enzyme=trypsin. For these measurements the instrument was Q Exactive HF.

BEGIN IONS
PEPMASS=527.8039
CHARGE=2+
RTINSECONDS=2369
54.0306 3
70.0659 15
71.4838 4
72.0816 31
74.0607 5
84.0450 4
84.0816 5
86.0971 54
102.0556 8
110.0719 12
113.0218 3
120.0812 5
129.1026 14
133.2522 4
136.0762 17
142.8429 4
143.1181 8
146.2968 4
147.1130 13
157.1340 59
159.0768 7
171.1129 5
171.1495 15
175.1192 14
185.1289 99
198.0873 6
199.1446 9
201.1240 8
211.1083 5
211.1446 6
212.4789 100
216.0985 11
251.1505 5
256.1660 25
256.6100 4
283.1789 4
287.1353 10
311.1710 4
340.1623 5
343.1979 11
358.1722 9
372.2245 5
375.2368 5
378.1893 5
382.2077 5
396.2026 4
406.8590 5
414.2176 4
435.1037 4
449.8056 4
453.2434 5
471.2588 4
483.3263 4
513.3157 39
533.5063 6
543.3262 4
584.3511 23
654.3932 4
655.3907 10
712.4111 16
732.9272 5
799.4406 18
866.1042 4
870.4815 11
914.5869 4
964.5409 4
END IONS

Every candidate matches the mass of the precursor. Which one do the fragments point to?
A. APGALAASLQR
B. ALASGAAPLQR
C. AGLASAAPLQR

The answer is ALASGAAPLQR, option B. b and y ion matches: 1 for A, 11 for B and 5 for C.

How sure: near certain, 99%
Labelled peaks:
m/z 175.1192: y1
m/z 513.3157: y4
m/z 584.3511: y5
m/z 655.3907: y6
m/z 712.4111: y7
m/z 799.4406: y8
m/z 870.4815: y9
m/z 185.1289: b2
m/z 256.1660: b3
m/z 343.1979: b4
m/z 471.2588: b6
m/z 382.2077: b5-H2O
m/z 453.2434: b6-H2O
m/z 157.1340: a2
m/z 159.0768: internal AS
m/z 198.0873: internal ASG-H2O
m/z 211.1446: internal PL
m/z 216.0985: internal ASG
m/z 287.1353: internal ASGA
m/z 70.0659: P immonium
m/z 84.0450: Q-NH3 immonium
m/z 86.0971: L/I immonium